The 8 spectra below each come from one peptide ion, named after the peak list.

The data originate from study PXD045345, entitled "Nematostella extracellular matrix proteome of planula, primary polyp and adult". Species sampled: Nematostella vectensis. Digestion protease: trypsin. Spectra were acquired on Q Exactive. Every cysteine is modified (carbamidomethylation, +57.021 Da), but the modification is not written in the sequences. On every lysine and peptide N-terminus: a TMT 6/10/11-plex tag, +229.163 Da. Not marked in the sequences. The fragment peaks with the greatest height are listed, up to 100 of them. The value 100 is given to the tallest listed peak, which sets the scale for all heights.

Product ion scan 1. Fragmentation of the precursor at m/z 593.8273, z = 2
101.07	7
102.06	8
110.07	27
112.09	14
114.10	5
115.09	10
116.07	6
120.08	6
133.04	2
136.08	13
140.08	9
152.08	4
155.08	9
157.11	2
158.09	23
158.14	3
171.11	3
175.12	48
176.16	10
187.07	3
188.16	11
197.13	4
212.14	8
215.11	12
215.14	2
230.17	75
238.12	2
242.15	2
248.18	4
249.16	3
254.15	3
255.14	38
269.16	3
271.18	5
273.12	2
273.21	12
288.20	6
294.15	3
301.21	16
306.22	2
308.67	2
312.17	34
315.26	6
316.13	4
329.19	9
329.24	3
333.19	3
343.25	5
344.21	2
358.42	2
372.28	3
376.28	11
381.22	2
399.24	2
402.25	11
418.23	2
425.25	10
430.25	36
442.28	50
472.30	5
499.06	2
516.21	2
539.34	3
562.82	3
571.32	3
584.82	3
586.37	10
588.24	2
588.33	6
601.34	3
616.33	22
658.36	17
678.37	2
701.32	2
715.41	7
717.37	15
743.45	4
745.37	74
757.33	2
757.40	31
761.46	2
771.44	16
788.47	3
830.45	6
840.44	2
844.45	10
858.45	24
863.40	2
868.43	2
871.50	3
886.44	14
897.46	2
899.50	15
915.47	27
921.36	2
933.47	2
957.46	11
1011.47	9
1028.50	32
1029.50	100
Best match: AEWELGPR
Probability correct: 99%
Also possible: none close
Monoisotopic mass: 1185.6345 Da | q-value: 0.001 | Protein match: Uncharacterized protein (NEMVEDRAFT_v1g198999, A7RLU4)
Peak annotations:
175.12,y1
329.19,y3
442.28,y4
571.32,y5
757.40,y6
886.44,y7
301.21,b1
430.25,b2
616.33,b3
745.37,b4
858.45,b5
915.47,b6
157.11,y1-H2O
158.09,y1-NH3
255.14,y2-NH3
312.17,y3-NH3
425.25,y4-NH3
868.43,y7-H2O
840.44,b5-H2O
897.46,b6-H2O
273.21,a1
402.25,a2
588.33,a3
717.37,a4
830.45,a5
584.82,precursor-H2O++
155.08,internal-GP
171.11,internal-LG
316.13,internal-EW
102.06,imm E
112.09,imm R-NH3
230.17,whole tag

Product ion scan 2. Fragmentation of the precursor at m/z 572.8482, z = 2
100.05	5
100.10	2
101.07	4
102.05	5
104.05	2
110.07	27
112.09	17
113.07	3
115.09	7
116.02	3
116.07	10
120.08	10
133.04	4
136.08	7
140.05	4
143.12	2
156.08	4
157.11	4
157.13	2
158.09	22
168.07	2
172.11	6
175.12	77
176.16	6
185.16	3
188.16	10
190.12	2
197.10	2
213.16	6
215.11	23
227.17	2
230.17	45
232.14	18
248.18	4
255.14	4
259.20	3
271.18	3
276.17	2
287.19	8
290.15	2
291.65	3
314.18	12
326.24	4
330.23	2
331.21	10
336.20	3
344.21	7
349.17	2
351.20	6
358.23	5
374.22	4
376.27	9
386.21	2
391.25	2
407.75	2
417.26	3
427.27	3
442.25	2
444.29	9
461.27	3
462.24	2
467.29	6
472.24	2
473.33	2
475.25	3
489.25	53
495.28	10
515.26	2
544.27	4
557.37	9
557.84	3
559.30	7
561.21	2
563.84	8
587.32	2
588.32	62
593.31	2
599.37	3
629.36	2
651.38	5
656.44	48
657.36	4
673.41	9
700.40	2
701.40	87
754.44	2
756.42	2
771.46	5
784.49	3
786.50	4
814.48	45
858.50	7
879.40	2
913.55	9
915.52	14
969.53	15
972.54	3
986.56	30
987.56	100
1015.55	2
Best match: GSDVIIVGR
Probability correct: 99%
Also possible: none close
Monoisotopic mass: 1143.6815 Da | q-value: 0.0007 | Protein match: Uridine 5'-monophosphate synthase (NEMVEDRAFT_v1g81583, A7RH78)
Peak annotations:
175.12,y1
232.14,y2
331.21,y3
444.29,y4
557.37,y5
656.44,y6
771.46,y7
858.50,y8
287.19,b1
374.22,b2
489.25,b3
588.32,b4
701.40,b5
814.48,b6
913.55,b7
157.11,y1-H2O
158.09,y1-NH3
215.11,y2-NH3
314.18,y3-NH3
427.27,y4-NH3
754.44,y7-NH3
259.20,a1
673.41,a5
563.84,precursor-H2O++
185.16,internal-VI-CO
213.16,internal-VI
227.17,internal-II
326.24,internal-VII
112.09,imm R-NH3
230.17,whole tag

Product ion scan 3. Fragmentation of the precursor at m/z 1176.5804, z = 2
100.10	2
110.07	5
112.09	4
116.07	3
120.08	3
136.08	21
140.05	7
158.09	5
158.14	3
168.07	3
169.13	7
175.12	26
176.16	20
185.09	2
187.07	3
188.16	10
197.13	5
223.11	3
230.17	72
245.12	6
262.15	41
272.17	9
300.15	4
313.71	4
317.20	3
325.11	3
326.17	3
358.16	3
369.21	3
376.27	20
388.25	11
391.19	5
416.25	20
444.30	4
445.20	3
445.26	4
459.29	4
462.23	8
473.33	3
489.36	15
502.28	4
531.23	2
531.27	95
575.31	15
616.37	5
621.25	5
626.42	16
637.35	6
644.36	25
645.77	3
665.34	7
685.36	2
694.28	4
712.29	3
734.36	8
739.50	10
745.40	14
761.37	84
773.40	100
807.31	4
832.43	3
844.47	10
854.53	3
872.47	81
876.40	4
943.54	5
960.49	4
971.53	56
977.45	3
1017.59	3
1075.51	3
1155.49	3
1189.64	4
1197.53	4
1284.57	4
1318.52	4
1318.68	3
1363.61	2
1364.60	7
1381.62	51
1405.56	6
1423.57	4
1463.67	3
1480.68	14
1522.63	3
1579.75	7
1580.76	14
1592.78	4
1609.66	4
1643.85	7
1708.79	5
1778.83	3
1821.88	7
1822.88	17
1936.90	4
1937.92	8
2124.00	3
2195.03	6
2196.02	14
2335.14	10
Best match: WDLEVVPSGYTDGEIAESR
Probability correct: 99%
Also possible: none close
Monoisotopic mass: 2351.1484 Da | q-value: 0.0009 | Protein match: Diacylglycerol kinase (NEMVEDRAFT_v1g244480, A7SDC5)
Peak annotations:
175.12,y1
262.15,y2
391.19,y3
462.23,y4
575.31,y5
761.37,y7
876.40,y8
977.45,y9
1197.53,y11
1284.57,y12
1381.62,y13
1480.68,y14
1579.75,y15
1708.79,y16
1821.88,y17
1936.90,y18
416.25,b1
531.27,b2
644.36,b3
773.40,b4
872.47,b5
971.53,b6
158.09,y1-NH3
245.12,y2-NH3
445.20,y4-NH3
1363.61,y13-H2O
1364.60,y13-NH3
388.25,a1
616.37,a3
745.40,a4
844.47,a5
943.54,a6
169.13,internal-VP-CO
185.09,internal-PS
187.07,internal-GE
197.13,internal-VP
300.15,internal-GEI
358.16,internal-DLE
621.25,internal-PSGYTD
112.09,imm R-NH3
136.08,imm Y
230.17,whole tag
1937.92,y18 iso1

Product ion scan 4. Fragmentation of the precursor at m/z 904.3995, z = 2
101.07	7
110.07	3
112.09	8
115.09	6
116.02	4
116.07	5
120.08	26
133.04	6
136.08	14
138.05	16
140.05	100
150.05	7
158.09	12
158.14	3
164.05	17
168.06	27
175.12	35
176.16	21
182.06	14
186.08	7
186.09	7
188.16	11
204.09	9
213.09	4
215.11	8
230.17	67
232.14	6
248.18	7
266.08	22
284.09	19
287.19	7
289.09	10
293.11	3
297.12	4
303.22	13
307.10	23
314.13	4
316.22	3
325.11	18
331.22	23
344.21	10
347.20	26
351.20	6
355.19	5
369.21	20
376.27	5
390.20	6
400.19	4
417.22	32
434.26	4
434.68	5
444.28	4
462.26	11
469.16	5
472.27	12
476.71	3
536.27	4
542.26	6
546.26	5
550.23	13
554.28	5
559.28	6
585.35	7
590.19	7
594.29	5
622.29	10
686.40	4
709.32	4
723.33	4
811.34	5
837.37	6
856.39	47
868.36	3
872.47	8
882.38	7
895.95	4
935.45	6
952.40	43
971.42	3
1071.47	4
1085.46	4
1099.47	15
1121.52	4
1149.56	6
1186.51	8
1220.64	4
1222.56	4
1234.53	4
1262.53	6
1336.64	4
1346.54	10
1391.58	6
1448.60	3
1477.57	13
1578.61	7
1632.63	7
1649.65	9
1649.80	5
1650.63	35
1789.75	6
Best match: TMCTNDFYEGQGR
Probability correct: 99%
Also possible: none close
Monoisotopic mass: 1806.7868 Da | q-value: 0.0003 | Protein match: Nucleoside phosphorylase domain-containing protein (NEMVEDRAFT_v1g241497, A7RY71)
Peak annotations:
175.12,y1
232.14,y2
417.22,y4
546.26,y5
709.32,y6
856.39,y7
971.42,y8
1085.46,y9
1186.51,y10
1346.54,y11
1477.57,y12
331.22,b1
462.26,b2
622.29,b3
723.33,b4
837.37,b5
952.40,b6
1099.47,b7
1262.53,b8
1391.58,b9
1448.60,b10
158.09,y1-NH3
215.11,y2-NH3
400.19,y4-NH3
303.22,a1
434.26,a2
594.29,a3
1071.47,a7
1234.53,a8
101.07,imm Q
112.09,imm R-NH3
120.08,imm F
133.04,imm C(cam)
136.08,imm Y
230.17,whole tag

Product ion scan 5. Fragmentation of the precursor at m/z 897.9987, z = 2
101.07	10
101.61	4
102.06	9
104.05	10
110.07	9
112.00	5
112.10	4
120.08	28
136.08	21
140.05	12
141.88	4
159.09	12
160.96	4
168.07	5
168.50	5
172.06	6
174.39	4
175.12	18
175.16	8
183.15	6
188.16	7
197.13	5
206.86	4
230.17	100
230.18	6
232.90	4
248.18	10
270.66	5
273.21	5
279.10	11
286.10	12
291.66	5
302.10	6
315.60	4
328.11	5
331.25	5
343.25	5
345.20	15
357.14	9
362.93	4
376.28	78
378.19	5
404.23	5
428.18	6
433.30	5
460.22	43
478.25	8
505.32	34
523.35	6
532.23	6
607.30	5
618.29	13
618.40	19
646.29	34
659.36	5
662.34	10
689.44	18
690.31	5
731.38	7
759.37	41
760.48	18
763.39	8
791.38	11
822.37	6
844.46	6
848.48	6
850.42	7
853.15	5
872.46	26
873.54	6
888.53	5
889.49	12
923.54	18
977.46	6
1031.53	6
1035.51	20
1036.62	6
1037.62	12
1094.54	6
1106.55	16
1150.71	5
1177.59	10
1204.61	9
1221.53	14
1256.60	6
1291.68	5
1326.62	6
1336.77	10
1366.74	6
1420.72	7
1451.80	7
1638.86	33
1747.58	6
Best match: DDGELIYAAIEK
Probability correct: 99%
Also possible: none close
Monoisotopic mass: 1793.9817 Da | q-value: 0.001 | Protein match: Lipoxygenase domain-containing protein (NEMVEDRAFT_v1g205566, A7S208)
Peak annotations:
376.28,y1
505.32,y2
618.40,y3
689.44,y4
760.48,y5
923.54,y6
1036.62,y7
345.20,b1
460.22,b2
646.29,b4
759.37,b5
872.46,b6
1035.51,b7
1106.55,b8
1177.59,b9
618.29,a4
731.38,a5
844.46,a6
302.10,internal-DGE
102.06,imm E
136.08,imm Y
230.17,whole tag

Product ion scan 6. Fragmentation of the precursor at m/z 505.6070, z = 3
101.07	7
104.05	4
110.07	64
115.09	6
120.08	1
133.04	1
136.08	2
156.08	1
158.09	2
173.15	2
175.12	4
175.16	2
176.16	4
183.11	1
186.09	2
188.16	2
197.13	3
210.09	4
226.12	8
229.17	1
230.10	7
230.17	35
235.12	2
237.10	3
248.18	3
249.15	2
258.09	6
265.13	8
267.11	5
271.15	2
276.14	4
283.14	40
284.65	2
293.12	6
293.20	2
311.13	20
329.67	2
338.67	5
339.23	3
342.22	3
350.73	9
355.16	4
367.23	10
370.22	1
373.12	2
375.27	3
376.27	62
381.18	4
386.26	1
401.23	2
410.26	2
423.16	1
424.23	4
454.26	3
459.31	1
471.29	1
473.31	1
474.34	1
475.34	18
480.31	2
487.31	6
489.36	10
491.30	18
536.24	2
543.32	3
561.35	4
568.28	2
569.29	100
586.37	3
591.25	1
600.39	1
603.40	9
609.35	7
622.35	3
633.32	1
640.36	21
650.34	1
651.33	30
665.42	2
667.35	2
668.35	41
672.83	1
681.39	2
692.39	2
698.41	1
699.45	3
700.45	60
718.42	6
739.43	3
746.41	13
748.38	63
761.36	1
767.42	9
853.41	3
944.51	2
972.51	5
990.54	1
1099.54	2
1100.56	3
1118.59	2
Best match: HSDVVPCDK
Probability correct: 99%
Also possible: none close
Monoisotopic mass: 1513.7965 Da | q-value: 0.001 | Protein match: Intraflagellar transport protein 172 homolog (NEMVEDRAFT_v1g169781, A7SES7)
Peak annotations:
376.27,y1
491.30,y2
651.33,y3
748.38,y4
424.23,y5++
367.23,b1
454.26,b2
569.29,b3
668.35,b4
767.42,b5
633.32,y3-H2O
276.14,b3-H2O++
339.23,a1
640.36,a4
739.43,a5
197.13,internal-VP
230.10,internal-PC-CO
258.09,internal-PC
373.12,internal-PCD
110.07,imm H
133.04,imm C(cam)
230.17,whole tag

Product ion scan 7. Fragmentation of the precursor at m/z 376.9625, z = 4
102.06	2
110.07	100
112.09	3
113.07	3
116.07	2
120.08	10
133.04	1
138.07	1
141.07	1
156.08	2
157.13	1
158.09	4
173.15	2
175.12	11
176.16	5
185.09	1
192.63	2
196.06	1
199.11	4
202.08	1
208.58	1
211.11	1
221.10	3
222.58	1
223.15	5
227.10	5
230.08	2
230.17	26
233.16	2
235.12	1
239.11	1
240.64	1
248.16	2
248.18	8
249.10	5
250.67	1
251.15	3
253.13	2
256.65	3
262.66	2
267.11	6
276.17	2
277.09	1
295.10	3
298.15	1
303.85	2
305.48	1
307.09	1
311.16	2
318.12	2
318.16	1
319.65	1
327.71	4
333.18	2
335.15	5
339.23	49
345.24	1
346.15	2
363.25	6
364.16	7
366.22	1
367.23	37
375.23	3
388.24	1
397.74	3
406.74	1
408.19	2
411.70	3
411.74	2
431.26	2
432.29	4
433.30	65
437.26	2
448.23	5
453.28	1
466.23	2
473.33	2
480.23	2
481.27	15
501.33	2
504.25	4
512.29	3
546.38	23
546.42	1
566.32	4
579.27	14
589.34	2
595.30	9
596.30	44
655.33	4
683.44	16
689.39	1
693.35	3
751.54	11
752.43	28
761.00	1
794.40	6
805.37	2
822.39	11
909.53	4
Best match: HNDPEHLGK
Probability correct: 99%
Also possible: none close
Monoisotopic mass: 1503.8200 Da | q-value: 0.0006 | Protein match: 5-aminolevulinate synthase (NEMVEDRAFT_v1g90289, A7RQQ4)
Peak annotations:
433.30,y2
546.38,y3
683.44,y4
406.74,y5++
909.53,y6
303.85,y6+++
367.23,b1
481.27,b2
596.30,b3
693.35,b4
822.39,b5
411.70,b5++
480.23,b6++
397.74,y5-H2O++
579.27,b3-NH3
805.37,b5-NH3
339.23,a1
453.28,a2
794.40,a5
199.11,internal-PE-CO
202.08,internal-ND-CO
223.15,internal-HL-CO
227.10,internal-PE
230.08,internal-ND
239.11,internal-EH-CO
249.10,internal-EH-H2O
251.15,internal-HL
267.11,internal-EH
346.15,internal-PEH-H2O
364.16,internal-PEH
102.06,imm E
110.07,imm H
230.17,whole tag

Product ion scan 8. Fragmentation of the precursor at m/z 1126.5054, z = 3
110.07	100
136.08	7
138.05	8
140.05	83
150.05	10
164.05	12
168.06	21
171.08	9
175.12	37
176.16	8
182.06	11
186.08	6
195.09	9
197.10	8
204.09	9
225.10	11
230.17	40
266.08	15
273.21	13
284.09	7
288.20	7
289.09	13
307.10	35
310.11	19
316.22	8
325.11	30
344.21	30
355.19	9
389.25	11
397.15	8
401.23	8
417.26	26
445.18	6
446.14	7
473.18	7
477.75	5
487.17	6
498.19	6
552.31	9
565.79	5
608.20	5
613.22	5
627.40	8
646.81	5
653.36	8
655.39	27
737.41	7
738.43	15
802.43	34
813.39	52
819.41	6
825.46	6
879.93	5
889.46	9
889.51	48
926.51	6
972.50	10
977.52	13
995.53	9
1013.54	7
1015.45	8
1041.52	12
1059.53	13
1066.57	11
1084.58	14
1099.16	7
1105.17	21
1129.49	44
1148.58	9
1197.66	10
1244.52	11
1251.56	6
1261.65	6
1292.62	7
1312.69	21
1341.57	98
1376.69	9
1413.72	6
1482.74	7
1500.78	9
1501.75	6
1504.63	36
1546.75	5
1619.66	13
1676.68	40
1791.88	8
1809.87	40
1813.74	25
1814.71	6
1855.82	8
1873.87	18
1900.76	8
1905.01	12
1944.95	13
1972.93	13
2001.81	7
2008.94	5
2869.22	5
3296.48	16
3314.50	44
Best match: NTPLM(+15.99)STSALDTSHGDYPDNSDCTYTIR
Probability correct: 99%
Also possible: none close
Monoisotopic mass: 3376.5027 Da | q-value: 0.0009 | Protein match: CUB domain-containing protein (NEMVEDRAFT_v1g232647, A7S3L6)
Peak annotations:
175.12,y1
288.20,y2
389.25,y3
552.31,y4
653.36,y5
813.39,y6
1015.45,y8
1129.49,y9
1244.52,y10
1341.57,y11
1504.63,y12
1619.66,y13
1676.68,y14
1813.74,y15
1900.76,y16
2001.81,y17
344.21,b1
655.39,b4
802.43,b5
889.46,b6
1148.58,b9
1261.65,b10
1376.69,b11
879.93,b15++
1873.87,b16
738.43,b5-CH4SO
825.46,b6-CH4SO
926.51,b7-CH4SO
972.50,b7-H2O
1013.54,b8-CH4SO
1059.53,b8-H2O
1084.58,b9-CH4SO
1197.66,b10-CH4SO
1312.69,b11-CH4SO
1500.78,b13-CH4SO
1546.75,b13-H2O
1809.87,b16-CH4SO
1972.93,b17-CH4SO
316.22,a1
417.26,a2
627.40,a4
1105.17,precursor-CH4SO+++
195.09,internal-HG
197.10,internal-SH-CO
225.10,internal-SH
310.11,internal-HGD
397.15,internal-SHGD
473.18,internal-HGDY
110.07,imm H
136.08,imm Y
230.17,whole tag